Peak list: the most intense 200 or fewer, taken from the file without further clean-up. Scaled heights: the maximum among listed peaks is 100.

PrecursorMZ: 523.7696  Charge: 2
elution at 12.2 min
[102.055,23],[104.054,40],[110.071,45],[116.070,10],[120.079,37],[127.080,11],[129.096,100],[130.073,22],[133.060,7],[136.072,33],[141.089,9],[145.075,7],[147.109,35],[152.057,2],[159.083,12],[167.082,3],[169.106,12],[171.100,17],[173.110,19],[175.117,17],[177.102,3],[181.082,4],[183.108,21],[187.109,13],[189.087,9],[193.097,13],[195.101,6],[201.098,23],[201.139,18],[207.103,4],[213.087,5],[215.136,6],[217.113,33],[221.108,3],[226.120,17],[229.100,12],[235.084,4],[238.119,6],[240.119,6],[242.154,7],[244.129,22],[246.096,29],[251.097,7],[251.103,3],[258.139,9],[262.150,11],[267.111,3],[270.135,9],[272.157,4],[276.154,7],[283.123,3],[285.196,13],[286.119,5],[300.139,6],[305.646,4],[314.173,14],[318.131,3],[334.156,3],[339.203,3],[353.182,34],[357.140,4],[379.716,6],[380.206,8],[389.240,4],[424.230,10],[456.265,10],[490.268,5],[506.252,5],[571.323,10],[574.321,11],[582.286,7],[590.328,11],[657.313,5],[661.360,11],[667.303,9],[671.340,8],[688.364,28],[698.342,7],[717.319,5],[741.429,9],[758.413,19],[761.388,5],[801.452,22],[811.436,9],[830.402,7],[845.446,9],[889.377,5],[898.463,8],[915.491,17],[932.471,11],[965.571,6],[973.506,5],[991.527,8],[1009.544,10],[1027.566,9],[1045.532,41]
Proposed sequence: MNINANIEK
Match confidence: 90%
Modifications: none
Chemical formula: C43H75N13O15S
Intensity explained: 14%
Backbone bonds with an ion: 6 of 8
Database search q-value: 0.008
Residues whose order the peaks leave open: A5-N6, E8-K9
Ions assigned:
102.055,immonium E
104.054,immonium M
276.154,y2
389.240,y3
574.321,y5
671.340,y6-17
688.364,y6
801.452,y7
898.463,y8-17
915.491,y8

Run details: The enzyme used for digestion was trypsin.